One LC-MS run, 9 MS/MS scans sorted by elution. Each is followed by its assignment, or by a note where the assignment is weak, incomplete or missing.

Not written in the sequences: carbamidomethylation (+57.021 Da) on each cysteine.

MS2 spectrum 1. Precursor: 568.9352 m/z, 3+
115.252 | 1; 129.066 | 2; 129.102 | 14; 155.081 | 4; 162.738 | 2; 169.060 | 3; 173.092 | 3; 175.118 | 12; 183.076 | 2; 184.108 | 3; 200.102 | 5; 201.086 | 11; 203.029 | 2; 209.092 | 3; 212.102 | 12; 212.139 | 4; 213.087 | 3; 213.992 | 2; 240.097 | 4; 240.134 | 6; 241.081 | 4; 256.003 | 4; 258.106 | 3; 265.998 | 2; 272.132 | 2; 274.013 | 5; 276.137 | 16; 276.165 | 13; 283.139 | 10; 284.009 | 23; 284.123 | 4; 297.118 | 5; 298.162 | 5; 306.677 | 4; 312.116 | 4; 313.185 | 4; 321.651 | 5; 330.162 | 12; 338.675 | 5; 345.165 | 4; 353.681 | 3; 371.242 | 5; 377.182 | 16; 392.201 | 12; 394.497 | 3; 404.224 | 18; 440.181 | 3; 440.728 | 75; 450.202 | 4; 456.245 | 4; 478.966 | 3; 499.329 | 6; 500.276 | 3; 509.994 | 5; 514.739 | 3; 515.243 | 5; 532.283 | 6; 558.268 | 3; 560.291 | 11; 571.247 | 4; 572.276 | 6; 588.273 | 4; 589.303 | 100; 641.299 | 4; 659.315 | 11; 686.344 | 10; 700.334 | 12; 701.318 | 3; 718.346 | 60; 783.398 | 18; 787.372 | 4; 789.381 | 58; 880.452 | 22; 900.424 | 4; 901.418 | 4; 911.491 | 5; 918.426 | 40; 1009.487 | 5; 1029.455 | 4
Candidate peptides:
#1 M[Oxidation]KTPNAQEAEGQQTR | 0.99
Calculated monoisotopic mass: 1703.7897 Da | Neutral mass: 1703.784 Da
Fragment annotation: 175.12 (y1); 276.17 (y2); 404.22 (y3); 532.28 (y4); 589.30 (y5); 718.35 (y6); 789.38 (y7); 918.43 (y8); 276.14 (b2); 377.18 (b3); 588.27 (b5); 659.32 (b6); 330.16 (b6(2+)); 787.37 (b7); 572.28 (y5-NH3); 700.33 (y6-H2O); 701.32 (y6-NH3); 1029.46 (y9-NH3); 514.74 (y9-H2O(2+)); 212.14 (b2-CH4SO); 313.19 (b3-CH4SO); 571.25 (b5-NH3); 641.30 (b6-H2O); 321.65 (b6-NH3(2+)); 450.20 (b8-NH3(2+)); 173.09 (int(EA-CO)); 183.08 (int(EA-H2O)); 184.11 (int(PN-CO)); 200.10 (int(AQ)); 201.09 (int(EA)); 212.10 (int(PN)); 240.10 (int(QE-H2O)); 258.11 (int(QE)); 283.14 (int(PNA))
Looks chimeric with: KEPPGEEPVR (2+), giving 371.24 (y3); 686.34 (y6); 783.40 (y7); 880.45 (y8); 1009.49 (y9)

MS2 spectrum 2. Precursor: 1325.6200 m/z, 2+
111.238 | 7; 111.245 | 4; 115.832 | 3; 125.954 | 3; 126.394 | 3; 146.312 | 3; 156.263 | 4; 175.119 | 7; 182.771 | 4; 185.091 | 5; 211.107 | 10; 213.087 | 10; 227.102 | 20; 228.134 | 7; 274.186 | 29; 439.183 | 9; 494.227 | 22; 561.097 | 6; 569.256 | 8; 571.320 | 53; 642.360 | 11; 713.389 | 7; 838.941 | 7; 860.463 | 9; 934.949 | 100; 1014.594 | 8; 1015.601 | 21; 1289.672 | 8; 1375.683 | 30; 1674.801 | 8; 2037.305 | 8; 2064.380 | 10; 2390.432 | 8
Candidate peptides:
#1 NLDPDPEPPSPDSPTETFAAPAEVR with an M+1 precursor | 0.90
Calculated monoisotopic mass: 2648.2242 Da | Protein match: Spindlin interactor and repressor of chromatin-binding protein (SPINDOC, Q9BUA3) | Neutral mass: 2649.225 Da (M+1 peak)
Fragment annotation: 175.12 (y1); 274.19 (y2); 571.32 (y5); 642.36 (y6); 713.39 (y7); 860.46 (y8); 1375.68 (y13); 1674.80 (y16); 934.95 (y18(2+)); 228.13 (b2); 211.11 (b2-NH3); 185.09 (int(PS)); 213.09 (int(DP)); 227.10 (int(PE)); 439.18 (int(PDPE)); 494.23 (int(PPSPD))

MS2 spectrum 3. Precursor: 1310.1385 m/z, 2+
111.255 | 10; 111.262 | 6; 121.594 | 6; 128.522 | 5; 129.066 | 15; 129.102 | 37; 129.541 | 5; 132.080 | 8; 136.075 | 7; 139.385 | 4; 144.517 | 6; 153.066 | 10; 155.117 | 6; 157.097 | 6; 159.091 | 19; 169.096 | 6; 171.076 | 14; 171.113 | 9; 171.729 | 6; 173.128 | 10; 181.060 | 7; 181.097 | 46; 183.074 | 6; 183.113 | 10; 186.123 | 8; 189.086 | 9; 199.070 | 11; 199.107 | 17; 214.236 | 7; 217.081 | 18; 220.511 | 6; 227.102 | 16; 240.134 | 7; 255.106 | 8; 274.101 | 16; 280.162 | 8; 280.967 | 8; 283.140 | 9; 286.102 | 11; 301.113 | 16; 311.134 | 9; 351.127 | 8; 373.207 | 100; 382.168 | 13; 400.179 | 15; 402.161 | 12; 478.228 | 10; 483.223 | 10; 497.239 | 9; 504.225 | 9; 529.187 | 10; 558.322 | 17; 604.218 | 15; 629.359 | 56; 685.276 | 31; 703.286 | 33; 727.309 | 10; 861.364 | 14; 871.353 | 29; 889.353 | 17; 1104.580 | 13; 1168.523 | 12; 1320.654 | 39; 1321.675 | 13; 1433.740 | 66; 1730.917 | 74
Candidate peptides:
#1 VGAGDTSDWPTVLSESSTTVAGKPEK | 0.90
Calculated monoisotopic mass: 2618.2712 Da | Protein match: Spindlin interactor and repressor of chromatin-binding protein (SPINDOC, Q9BUA3) | Neutral mass: 2618.262 Da
Fragment annotation: 373.21 (y3); 558.32 (y5); 629.36 (y6); 1104.58 (y11); 1320.65 (y13); 1433.74 (y14); 1730.92 (y17); 157.10 (b2); 400.18 (b5); 703.29 (b8); 889.35 (b9); 382.17 (b5-H2O); 483.22 (b6-H2O); 685.28 (b8-H2O); 871.35 (b9-H2O); 1168.52 (b12-H2O); 129.10 (a2); 861.36 (a9); 129.07 (int(GA)); 171.08 (int(TS-H2O)); 171.11 (int(VA)); 181.10 (int(PT-H2O)); 186.12 (int(GK)); 189.09 (int(TS)); 199.07 (int(DT-H2O)); 199.11 (int(PT)); 217.08 (int(DT)); 227.10 (int(PE)); 274.10 (int(GDT)); 301.11 (int(GAGD)); 159.09 (immonium W)

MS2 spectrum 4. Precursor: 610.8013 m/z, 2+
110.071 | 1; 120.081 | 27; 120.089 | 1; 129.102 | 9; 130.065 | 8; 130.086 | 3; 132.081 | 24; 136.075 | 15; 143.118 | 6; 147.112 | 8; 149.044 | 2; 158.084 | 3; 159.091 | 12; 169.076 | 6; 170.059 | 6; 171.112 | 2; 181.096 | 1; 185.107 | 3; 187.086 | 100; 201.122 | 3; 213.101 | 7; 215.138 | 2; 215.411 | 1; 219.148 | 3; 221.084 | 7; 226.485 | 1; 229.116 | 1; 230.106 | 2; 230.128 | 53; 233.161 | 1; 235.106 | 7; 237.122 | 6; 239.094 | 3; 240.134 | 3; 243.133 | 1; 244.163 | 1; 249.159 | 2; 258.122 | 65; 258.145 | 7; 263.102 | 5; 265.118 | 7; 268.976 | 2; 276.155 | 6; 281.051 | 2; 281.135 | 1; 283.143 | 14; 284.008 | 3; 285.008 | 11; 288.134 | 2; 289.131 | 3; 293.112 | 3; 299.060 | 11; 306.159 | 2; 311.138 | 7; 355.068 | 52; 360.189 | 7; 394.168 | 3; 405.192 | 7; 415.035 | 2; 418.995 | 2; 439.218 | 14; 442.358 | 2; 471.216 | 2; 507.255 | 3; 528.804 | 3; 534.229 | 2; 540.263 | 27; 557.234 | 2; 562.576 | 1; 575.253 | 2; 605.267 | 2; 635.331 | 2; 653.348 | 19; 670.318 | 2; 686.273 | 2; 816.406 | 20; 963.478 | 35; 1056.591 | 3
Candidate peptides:
#1 AWFYITYEK | 0.99
Calculated monoisotopic mass: 1219.5914 Da | Neutral mass: 1219.588 Da
Fragment annotation: 147.11 (y1); 276.16 (y2); 439.22 (y3); 540.26 (y4); 653.35 (y5); 816.41 (y6); 963.48 (y7); 258.12 (b2); 405.19 (b3); 129.10 (y1-H2O); 130.09 (y1-NH3); 258.15 (y2-H2O); 635.33 (y5-H2O); 230.13 (a2); 215.14 (int(IT)); 237.12 (int(TY-CO)); 265.12 (int(TY)); 283.14 (int(FY-CO)); 293.11 (int(YE)); 311.14 (int(FY)); 120.08 (immonium F); 136.08 (immonium Y); 159.09 (immonium W)

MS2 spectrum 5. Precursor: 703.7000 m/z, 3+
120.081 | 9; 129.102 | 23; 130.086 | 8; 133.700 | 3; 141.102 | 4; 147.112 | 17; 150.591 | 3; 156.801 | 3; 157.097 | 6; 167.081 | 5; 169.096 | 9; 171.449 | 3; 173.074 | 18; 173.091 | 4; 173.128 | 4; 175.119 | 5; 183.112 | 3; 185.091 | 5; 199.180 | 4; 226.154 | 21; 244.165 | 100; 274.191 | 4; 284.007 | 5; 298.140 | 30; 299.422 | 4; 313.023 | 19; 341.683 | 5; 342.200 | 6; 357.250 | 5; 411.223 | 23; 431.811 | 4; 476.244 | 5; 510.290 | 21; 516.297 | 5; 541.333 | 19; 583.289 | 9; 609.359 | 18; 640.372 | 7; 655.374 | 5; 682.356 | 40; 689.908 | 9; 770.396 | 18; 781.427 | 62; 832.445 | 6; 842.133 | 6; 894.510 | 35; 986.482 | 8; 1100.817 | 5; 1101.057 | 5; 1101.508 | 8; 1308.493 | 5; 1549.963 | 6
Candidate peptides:
#1 [Acetyl]-MPAEIVVLLDSEDNPSLPK | 0.90
Calculated monoisotopic mass: 2108.0711 Da | Protein match: Spindlin interactor and repressor of chromatin-binding protein (SPINDOC, Q9BUA3) | Neutral mass: 2108.078 Da
Fragment annotation: 147.11 (y1); 244.17 (y2); 357.25 (y3); 541.33 (y5); 655.37 (y6); 770.40 (y7); 986.48 (y9); 1101.51 (y10); 129.10 (y1-H2O); 130.09 (y1-NH3); 226.15 (y2-H2O); 298.14 (int(PAE)); 342.20 (int(EIV)); 411.22 (int(PAEI)); 510.29 (int(PAEIV)); 609.36 (int(PAEIVV))

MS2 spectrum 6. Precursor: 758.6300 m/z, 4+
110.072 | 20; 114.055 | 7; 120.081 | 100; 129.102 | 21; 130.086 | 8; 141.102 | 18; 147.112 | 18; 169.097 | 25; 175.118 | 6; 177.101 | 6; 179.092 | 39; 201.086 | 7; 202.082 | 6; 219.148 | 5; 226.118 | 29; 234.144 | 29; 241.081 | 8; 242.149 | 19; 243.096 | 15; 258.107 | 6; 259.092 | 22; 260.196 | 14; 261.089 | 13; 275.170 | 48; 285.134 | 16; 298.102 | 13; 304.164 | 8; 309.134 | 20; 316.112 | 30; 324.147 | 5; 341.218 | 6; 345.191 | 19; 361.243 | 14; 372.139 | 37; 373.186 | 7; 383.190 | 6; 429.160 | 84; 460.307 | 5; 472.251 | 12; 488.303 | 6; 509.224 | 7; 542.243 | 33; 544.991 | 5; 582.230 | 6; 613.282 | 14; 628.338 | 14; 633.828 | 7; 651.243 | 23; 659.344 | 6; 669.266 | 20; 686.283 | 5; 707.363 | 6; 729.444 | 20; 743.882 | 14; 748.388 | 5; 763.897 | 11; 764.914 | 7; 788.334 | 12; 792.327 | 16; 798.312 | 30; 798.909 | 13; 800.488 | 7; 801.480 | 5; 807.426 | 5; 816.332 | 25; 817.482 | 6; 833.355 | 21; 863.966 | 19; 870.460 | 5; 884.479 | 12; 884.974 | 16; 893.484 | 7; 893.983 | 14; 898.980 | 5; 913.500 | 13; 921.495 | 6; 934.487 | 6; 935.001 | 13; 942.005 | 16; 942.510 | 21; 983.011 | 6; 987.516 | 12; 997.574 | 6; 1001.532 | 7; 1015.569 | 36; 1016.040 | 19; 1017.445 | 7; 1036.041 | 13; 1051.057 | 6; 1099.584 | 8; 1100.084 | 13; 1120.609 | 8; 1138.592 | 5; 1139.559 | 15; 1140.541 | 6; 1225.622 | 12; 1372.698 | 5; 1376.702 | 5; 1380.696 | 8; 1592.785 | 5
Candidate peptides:
#1 [Acetyl]-HFTDGSFPAGFVLQLFSHTQLRGPDSK | 0.90
Calculated monoisotopic mass: 3030.4988 Da | Protein match: Spindlin interactor and repressor of chromatin-binding protein (SPINDOC, Q9BUA3) | Neutral mass: 3030.491 Da
Fragment annotation: 147.11 (y1); 234.14 (y2); 659.34 (y6); 1001.53 (y9); 1138.59 (y10); 1225.62 (y11); 1372.70 (y12); 807.43 (y14(2+)); 863.97 (y15(2+)); 913.50 (y16(2+)); 1051.06 (y19(2+)); 1099.58 (y20(2+)); 129.10 (y1-H2O); 130.09 (y1-NH3); 798.91 (y14-NH3(2+)); 309.13 (b2-H2O); 582.23 (b5-H2O); 669.27 (b6-H2O); 816.33 (b7-H2O); 226.12 (int(PAG)); 304.16 (int(GFV)); 341.22 (int(VLQ)); 373.19 (int(FPAG)); 472.25 (int(PAGFV)); 110.07 (immonium H); 120.08 (immonium F); 1100.08 (y20(2+) isotope)

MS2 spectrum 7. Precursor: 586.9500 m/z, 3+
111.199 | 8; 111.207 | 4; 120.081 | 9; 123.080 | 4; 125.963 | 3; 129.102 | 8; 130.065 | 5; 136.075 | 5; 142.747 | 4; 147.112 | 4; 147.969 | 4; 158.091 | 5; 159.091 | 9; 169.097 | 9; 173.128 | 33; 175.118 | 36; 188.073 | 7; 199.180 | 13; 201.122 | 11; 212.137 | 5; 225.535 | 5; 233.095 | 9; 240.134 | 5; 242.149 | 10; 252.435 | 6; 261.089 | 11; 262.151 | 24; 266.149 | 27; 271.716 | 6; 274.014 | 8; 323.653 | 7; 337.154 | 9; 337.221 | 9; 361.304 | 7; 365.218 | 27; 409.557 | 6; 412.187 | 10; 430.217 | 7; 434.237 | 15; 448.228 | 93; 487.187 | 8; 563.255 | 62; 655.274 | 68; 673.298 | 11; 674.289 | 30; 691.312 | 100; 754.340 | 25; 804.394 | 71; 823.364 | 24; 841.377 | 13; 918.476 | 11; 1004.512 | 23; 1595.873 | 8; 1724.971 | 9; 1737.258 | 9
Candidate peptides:
#1 MEEPPAVSLLQDWSR with an M+1 precursor | 0.90
Calculated monoisotopic mass: 1756.8454 Da | Protein match: Spindlin interactor and repressor of chromatin-binding protein (SPINDOC, Q9BUA3) | Neutral mass: 1757.828 Da (M+1 peak)
Fragment annotation: 175.12 (y1); 262.15 (y2); 448.23 (y3); 563.26 (y4); 691.31 (y5); 804.39 (y6); 1004.51 (y8); 261.09 (b2); 487.19 (b4); 655.27 (b6); 754.34 (b7); 841.38 (b8); 158.09 (y1-NH3); 430.22 (y3-H2O); 673.30 (y5-H2O); 674.29 (y5-NH3); 337.15 (y5-H2O(2+)); 823.36 (b8-H2O); 233.10 (a2); 169.10 (int(PA)); 173.13 (int(SL-CO)); 201.12 (int(SL)); 242.15 (int(LQ)); 266.15 (int(PPA)); 365.22 (int(PPAV)); 159.09 (immonium W)

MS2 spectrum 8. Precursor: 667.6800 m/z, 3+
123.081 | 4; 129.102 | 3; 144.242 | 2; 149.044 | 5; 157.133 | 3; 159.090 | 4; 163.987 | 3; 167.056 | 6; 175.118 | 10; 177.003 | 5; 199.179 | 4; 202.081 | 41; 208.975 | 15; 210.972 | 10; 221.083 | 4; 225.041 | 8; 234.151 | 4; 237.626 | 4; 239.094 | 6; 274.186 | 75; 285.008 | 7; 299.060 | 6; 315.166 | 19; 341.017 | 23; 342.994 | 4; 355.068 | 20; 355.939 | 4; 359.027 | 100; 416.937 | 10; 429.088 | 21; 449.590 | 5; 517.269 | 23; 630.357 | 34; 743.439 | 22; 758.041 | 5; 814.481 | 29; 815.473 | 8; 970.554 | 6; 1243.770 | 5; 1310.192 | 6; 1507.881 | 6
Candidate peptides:
#1 SNILEAWSEGVALLQDVR with an M+1 precursor | 0.90
Calculated monoisotopic mass: 1999.0375 Da | Protein match: Spindlin interactor and repressor of chromatin-binding protein (SPINDOC, Q9BUA3) | Neutral mass: 2000.018 Da (M+1 peak)
Fragment annotation: 175.12 (y1); 274.19 (y2); 517.27 (y4); 630.36 (y5); 743.44 (y6); 814.48 (y7); 970.55 (y9); 202.08 (b2); 315.17 (b3); 159.09 (immonium W)

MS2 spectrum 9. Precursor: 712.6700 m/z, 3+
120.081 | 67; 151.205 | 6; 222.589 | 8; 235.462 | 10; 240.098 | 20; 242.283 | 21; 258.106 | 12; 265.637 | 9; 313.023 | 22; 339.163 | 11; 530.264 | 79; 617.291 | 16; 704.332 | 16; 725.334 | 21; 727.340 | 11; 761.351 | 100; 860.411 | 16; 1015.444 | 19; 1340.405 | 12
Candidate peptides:
#1 Q[Deamidated]QVSWEQEFLVGSSPGGSGR | 0.75
#2 QQ[Deamidated]VSWEQEFLVGSSPGGSGR | 0.10
#3 anything else | 0.15
Protein match: Spindlin interactor and repressor of chromatin-binding protein (SPINDOC, Q9BUA3) | Neutral mass: 2134.988 Da
Fragment annotation for the first candidate: 530.26 (y6); 265.64 (y6(2+)); 617.29 (y7); 704.33 (y8); 761.35 (y9); 860.41 (y10); 258.11 (b2); 240.10 (b2-H2O); 339.16 (b3-H2O); 120.08 (immonium F)

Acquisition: Source species: Homo sapiens. Proteolysis was carried out with trypsin. Spectra were acquired by HCD fragmentation.